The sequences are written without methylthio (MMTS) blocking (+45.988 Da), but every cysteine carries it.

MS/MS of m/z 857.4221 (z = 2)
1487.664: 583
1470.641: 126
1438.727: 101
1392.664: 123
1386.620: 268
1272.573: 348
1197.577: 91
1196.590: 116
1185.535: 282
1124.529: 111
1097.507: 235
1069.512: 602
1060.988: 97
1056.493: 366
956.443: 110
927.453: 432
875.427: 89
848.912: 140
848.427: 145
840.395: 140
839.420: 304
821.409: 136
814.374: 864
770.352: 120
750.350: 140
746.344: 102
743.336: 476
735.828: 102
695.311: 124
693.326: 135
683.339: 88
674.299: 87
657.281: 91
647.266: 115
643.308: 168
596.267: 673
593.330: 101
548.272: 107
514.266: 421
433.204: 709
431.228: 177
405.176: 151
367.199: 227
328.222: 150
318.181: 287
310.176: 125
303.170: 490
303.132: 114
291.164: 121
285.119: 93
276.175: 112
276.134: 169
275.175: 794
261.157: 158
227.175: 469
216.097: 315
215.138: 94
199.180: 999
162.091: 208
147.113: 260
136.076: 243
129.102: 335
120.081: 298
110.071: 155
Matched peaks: 120.081 imm. F, 129.102 y(1)-H2O+, 136.076 imm. Y, 147.113 y(1)+, 276.134 b(2)+, 291.164 y(3)+, 405.176 b(3)+, 848.912 parent-NH3++, 1097.507 y(10)+, 1196.590 y(11)+
Proposed peptides:
1) FQELVLQYEESGGSK, 90%
Modifications: none
Chemical formula: C76H116N18O27
Calculated monoisotopic mass: 1712.8257 Da
Mass error: +2.3 ppm
Cleavages seen: 6 of 14
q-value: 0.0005
Protein: tRNA 4-demethylwyosine synthase (AdoMet-dependent) (Tyw1, A0ABZ3NNP0)
Protein's organism: Rattus norvegicus
Order not shown by the fragments: F1-Q2, L6-G12, G13-S14

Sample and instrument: The sample analysed here came from Rattus norvegicus. For digestion, trypsin was used. Note that the data were acquired on Orbitrap Exploris 480 with HCD fragmentation.